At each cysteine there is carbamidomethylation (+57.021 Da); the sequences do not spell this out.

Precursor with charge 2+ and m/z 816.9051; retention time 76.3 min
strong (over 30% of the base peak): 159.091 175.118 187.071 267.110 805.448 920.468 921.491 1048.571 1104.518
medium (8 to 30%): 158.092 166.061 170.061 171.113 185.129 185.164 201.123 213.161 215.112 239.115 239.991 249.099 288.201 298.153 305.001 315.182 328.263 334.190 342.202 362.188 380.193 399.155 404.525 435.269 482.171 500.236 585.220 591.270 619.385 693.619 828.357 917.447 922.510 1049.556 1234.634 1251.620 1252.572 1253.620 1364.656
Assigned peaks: 158.092 -> y(1)-NH3, 159.091 -> W immonium, 175.118 -> y(1), 185.129 -> AL internal, 187.071 -> GE internal, 288.201 -> y(2), 315.182 -> WK internal, 399.155 -> b(4), 435.269 -> y(3), 585.220 -> b(5), 591.270 -> b(11)-NH3 2+, 619.385 -> y(5), 805.448 -> y(7), 828.357 -> b(7), 920.468 -> y(8), 1048.571 -> y(9), 1234.634 -> y(10)
Best hit: [-17.0265]-QTGEWKDGEALFLR
Probability correct: 99%
Monoisotopic mass: 1631.7944 Da | Precursor error: +0.8 ppm | Intensity explained: 52% | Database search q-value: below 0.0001 | Source protein: Single-stranded DNA-binding protein (ssb, P9WGD5) | Location: 43-56 | Taxon: Mycobacterium tuberculosis

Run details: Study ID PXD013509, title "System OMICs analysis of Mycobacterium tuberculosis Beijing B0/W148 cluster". Species: Mycobacterium tuberculosis. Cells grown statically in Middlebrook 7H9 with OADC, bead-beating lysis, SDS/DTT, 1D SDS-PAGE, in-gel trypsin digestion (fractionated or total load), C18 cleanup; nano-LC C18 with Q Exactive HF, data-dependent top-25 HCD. Sample conditions: material: cells; medium: Middlebrook 7H9 with OADC; extract: whole-cell lysate, in-gel trypsin digest. The digesting enzyme was trypsin.